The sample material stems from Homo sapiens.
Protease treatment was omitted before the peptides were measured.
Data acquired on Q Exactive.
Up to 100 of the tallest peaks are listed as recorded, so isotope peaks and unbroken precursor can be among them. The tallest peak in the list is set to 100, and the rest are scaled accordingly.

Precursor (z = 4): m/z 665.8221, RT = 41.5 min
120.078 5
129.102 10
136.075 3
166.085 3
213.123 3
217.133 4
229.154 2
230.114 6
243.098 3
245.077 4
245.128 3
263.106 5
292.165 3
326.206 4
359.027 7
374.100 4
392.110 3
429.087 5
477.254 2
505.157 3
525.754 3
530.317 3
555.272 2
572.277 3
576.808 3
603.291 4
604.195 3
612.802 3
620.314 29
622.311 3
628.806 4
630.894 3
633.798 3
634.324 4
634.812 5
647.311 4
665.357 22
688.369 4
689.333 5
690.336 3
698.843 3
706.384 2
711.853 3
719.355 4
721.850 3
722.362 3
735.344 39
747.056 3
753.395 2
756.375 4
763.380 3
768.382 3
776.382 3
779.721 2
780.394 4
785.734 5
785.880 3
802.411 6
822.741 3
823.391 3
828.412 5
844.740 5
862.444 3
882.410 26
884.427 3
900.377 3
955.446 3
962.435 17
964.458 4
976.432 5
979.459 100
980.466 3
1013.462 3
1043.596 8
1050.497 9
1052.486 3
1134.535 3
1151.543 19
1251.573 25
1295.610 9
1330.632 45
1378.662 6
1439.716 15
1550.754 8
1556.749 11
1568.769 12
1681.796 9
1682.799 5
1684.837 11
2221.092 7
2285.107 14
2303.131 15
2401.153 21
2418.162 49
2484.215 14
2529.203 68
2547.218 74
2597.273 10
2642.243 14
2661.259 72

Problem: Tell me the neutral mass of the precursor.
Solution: The value is 2659.259 Da, the product of (m/z − 1.00728) and 4.

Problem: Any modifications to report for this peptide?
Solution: Yes; acetylation on the N-terminus and oxidation on M4.

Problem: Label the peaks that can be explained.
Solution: 120.078 -> imm(F), 136.075 -> imm(Y), 217.133 -> int. PF-CO, 230.114 -> y2, 243.098 -> b2, 245.077 -> int. ED, 245.128 -> int. PF, 292.165 -> int. YK, 374.100 -> int. EDM(ox)-H2O, 392.110 -> int. EDM(ox), 505.157 -> b4, 525.754 -> y9 2+, 603.291 -> y5-NH3, 620.314 -> y5, 721.850 -> y12 2+, 735.344 -> y6, 768.382 -> y19 3+, 882.410 -> y7, 962.435 -> y8-NH3, 976.432 -> b8, 979.459 -> y8, 980.466 -> y8 isotope, 1050.497 -> y9, 1134.535 -> y10-NH3, 1151.543 -> y10, 1330.632 -> p 2+, 1556.749 -> y13, 1681.796 -> b14, 1682.799 -> b14 isotope, 1684.837 -> y14, 2285.107 -> y19-H2O, 2303.131 -> y19, 2401.153 -> y20-NH3, 2418.162 -> y20, 2529.203 -> y21-H2O, 2547.218 -> y21

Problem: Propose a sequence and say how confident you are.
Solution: {"(ac)-AEDM(ox)ETKIKNYKTAPFDSRFPN": "99%"}

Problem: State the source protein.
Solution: Cytochrome c oxidase subunit 6B1 (COX6B1, P14854), residues 2 to 23.